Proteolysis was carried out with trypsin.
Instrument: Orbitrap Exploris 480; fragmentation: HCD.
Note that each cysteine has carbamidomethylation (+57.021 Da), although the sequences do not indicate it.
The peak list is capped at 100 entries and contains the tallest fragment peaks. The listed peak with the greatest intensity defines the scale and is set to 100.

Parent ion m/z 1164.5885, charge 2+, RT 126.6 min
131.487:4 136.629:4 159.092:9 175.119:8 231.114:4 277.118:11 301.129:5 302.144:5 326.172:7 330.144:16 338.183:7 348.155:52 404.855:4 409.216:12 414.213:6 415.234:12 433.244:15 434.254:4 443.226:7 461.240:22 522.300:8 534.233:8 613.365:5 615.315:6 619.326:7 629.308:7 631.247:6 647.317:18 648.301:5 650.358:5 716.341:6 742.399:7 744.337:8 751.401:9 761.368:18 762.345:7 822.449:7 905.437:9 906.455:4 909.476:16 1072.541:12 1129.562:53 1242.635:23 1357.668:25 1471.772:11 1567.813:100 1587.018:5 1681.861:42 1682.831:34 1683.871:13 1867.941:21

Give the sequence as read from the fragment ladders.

The precursor at m/z 1164.5885 with charge 2+ has a neutral mass of 2327.162 Da.

y series, C-terminal residue first, counted from water plus a proton (19.018):
y1 175.119: +156.101 = R
y2 338.183: +163.064 = Y
y3 409.216: +71.033 = A
y4 522.300: +113.084 = L/I
y5 650.358: +128.058 = Q
y6 751.401: +101.043 = T
y7 822.449: +71.048 = A
y8 909.476: +87.027 = S
y9 1072.541: +163.065 = Y
y10 1129.562: +57.021 = G
y11 1242.635: +113.073 = L/I
y12 1357.668: +115.033 = D
y14 1567.813: +210.145 = possibly L/I + P (order not shown)
y15 1681.861: +114.048 = N
y16 1867.941: +186.080 = W
Gap between the last y ion and the whole peptide (MH+): 460.23 = residues left unassigned

b-ion ladder, read starting at the N-terminus, from a single proton (1.007):
b2 277.118: +276.111 = possibly E + F (order not shown)
b3 348.155: +71.037 = A
b4 461.240: +113.085 = L/I
b5 647.317: +186.077 = W
b6 761.368: +114.051 = N

The steps fix [gap 276.111]ALWN[gap 210.145]DLGYSATQLAYR, where a mass stands for residues that they leave open. Mass does not tell L from I, so L stands for either.

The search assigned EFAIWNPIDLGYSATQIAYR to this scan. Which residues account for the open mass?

Gap 276.111 -> EF (276.111)
Gap 210.145 -> PI (210.137)
Whole peptide: calculated 2327.159 Da, measured 2327.162.

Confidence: 99%
Peak assignments:
* 159.092 = Imm-W
* 175.119 = y1
* 277.118 = b2
* 301.129 = internal WN
* 326.172 = internal PID
* 330.144 = b3-H2O
* 338.183 = y2
* 348.155 = b3
* 409.216 = y3
* 414.213 = internal IWN
* 433.244 = a4
* 443.226 = b4-H2O
* 461.240 = b4
* 522.300 = y4
* 619.326 = a5
* 629.308 = b5-H2O
* 647.317 = b5
* 650.358 = y5
* 744.337 = b6-NH3
* 751.401 = y6
* 761.368 = b6
* 822.449 = y7
* 909.476 = y8
* 1072.541 = y9
* 1129.562 = y10
* 1242.635 = y11
* 1357.668 = y12
* 1567.813 = y14
* 1681.861 = y15
* 1867.941 = y16